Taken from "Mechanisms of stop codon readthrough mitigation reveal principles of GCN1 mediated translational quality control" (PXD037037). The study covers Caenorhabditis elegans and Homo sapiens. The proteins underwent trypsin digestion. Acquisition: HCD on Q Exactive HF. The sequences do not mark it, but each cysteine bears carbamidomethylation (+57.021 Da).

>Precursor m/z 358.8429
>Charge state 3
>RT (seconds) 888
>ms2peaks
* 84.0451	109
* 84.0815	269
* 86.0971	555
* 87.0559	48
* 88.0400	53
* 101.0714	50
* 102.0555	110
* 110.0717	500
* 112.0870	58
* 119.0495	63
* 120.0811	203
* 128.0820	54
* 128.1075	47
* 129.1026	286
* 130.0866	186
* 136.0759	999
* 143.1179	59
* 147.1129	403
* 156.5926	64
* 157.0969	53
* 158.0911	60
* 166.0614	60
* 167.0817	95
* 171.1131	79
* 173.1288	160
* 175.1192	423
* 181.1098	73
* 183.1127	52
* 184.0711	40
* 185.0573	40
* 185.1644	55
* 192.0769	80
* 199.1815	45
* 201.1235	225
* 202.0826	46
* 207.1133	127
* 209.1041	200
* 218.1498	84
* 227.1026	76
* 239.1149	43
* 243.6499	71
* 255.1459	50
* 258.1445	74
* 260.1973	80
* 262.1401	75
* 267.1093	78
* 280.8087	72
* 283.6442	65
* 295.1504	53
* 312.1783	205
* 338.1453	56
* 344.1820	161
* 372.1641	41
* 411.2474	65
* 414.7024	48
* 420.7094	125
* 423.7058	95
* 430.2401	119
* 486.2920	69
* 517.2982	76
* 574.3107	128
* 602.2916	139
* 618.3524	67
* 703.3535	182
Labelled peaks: 175.1192 y1 +R; 312.1783 y2 +H; 156.5926 y2^2+; 411.2474 y3 +V; 574.3107 y4 +Y; 703.3535 y5 +E; 420.7094 y6^2+ +H; 280.8087 y6^3+; 372.1641 b3 +YAH; 158.0911 y1-NH3; 295.1504 y2-NH3; 207.1133 a2; 338.1453 internal AHE; 84.0451 imm. E-H2O; 102.0555 imm. E; 110.0717 imm. H; 112.0870 imm. R-NH3; 136.0759 imm. Y
Best candidate: YAHEYVHR
Chance of being right: 99%
Other contenders: none close
Chemical formula: C49H67N15O13
Bonds covered: 6 of 7
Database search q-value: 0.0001
Neutral mass: 1073.507 Da
Stretches of unproven order: Y1-A2